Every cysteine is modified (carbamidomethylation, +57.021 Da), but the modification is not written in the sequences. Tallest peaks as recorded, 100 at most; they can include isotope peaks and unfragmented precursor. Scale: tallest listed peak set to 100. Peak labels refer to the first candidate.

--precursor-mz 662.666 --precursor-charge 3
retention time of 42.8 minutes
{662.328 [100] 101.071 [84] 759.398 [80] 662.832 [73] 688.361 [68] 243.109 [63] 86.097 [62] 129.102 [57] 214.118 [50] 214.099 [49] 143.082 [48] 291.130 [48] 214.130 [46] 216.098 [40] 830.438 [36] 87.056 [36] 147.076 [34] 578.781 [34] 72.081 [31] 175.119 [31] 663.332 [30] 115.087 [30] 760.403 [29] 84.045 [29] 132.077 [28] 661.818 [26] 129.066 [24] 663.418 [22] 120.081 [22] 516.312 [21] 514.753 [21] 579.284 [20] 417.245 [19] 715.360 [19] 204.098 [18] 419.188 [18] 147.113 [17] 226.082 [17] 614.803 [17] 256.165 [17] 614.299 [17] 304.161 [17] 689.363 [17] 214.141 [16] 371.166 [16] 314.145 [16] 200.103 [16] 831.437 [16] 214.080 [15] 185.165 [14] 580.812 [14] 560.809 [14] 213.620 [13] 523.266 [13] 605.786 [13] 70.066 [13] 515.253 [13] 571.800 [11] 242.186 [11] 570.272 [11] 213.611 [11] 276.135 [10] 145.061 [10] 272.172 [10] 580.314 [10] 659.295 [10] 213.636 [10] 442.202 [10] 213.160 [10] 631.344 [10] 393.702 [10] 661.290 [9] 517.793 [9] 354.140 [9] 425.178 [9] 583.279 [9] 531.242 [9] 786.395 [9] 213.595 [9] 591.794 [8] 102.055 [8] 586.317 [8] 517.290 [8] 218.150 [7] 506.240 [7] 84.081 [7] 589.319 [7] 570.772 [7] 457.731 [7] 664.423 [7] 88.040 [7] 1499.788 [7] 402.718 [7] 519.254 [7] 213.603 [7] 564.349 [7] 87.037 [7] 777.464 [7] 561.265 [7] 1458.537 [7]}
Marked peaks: 175.12 = y1 | 304.16 = y2 | 417.25 = y3 | 516.31 = y4 | 631.34 = y5 | 688.36 = y6 | 759.40 = y7 | 830.44 = y8 | 143.08 = b2 | 256.17 = b3 | 586.32 = b6 | 715.36 = b7 | 786.40 = b8 | 393.70 = b8^2 | 457.73 = b9^2 | 514.75 = b10^2 | 578.78 = b11^2 | 614.30 = b12^2 | 591.79 = y11-H2O^2 | 506.24 = b10-NH3^2 | 570.27 = b11-NH3^2 | 605.79 = b12-NH3^2 | 115.09 = a2 | 200.10 = AAG internal | 314.15 = AQN internal | 371.17 = QNQ internal | 442.20 = AQNQ internal | 72.08 = immonium V | 84.05 = immonium E-H2O | 84.08 = immonium K-NH3 | 86.10 = immonium L/I | 87.06 = immonium N | 88.04 = immonium D | 101.07 = immonium Q | 102.06 = immonium E | 515.25 = b10^2+i | 570.77 = b11-NH3^2+i | 579.28 = b11^2+i | 614.80 = b12^2+i | 689.36 = y6+i | 760.40 = y7+i | 831.44 = y8+i
Candidates, best first:
* AALKDSEAQNQAAGDVIER | very high, 99%
Modified residues: none; Share of listed intensity explained: 46%; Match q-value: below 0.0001; Source protein: Methylthioribose-1-phosphate isomerase (MRI1, J9VTX2); Taxon: Cryptococcus neoformans; Precursor neutral mass: 1984.976 Da; Order not fixed by the main ion series: K4-S6

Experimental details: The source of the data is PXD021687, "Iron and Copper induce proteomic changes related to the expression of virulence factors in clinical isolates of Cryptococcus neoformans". The specimen is from Cryptococcus neoformans VNI. Conditions of this sample: strain: clinical isolate 2807 (VNI); material: cytoplasmic protein extract of yeast cells; medium: minimal medium. Cleaved with trypsin. Run on Q Exactive HF.